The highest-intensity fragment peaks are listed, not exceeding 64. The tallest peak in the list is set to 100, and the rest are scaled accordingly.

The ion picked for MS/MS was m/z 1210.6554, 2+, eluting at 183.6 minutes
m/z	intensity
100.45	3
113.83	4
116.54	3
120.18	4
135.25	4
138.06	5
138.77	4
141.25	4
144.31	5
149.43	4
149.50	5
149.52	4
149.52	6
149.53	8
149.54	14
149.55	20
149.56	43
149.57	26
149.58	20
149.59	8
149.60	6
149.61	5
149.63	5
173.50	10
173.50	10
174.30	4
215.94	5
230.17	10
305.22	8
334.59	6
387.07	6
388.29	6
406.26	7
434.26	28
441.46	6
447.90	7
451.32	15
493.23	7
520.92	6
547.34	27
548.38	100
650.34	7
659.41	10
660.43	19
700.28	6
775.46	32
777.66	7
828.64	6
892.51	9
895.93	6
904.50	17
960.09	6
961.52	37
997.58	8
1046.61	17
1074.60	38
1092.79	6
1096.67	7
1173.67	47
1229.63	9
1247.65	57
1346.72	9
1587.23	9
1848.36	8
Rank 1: [TMTpro]-ELIDEGIVPEEGGTEPK[TMTpro] (confidence 99%)
Modified residues: a TMTpro tag on the N-terminus and a TMTpro tag on K17 | Formula: C94[13C]14H176N20[15N]4O37 | Calculated monoisotopic mass: 2419.2979 Da | Precursor mass error: -0.7 ppm | Bond coverage: 11 of 16 | Source protein: Zinc finger C3HC-type protein 1 (Zc3hc1, Q80YV2) | Protein positions: 34-50 | Protein's organism: Mus musculus
Annotation: cleaved tag (305.22) | a1 (406.26) | b1 (434.26) | y1 (451.32) | b2 (547.34) | y2 (548.38) | y3-H2O (659.41) | b3 (660.43) | b4 (775.46) | y6 (892.51) | b5 (904.50) | b6 (961.52) | a7 (1046.61) | b7 (1074.60) | b8 (1173.67) | y9-H2O (1229.63) | y9 (1247.65) | y10 (1346.72)

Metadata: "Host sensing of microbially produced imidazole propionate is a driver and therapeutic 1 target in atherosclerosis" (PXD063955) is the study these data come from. Sample: Mus musculus. Digestion was done with trypsin. The instrument was Orbitrap Fusion, and the fragmentation method was HCD.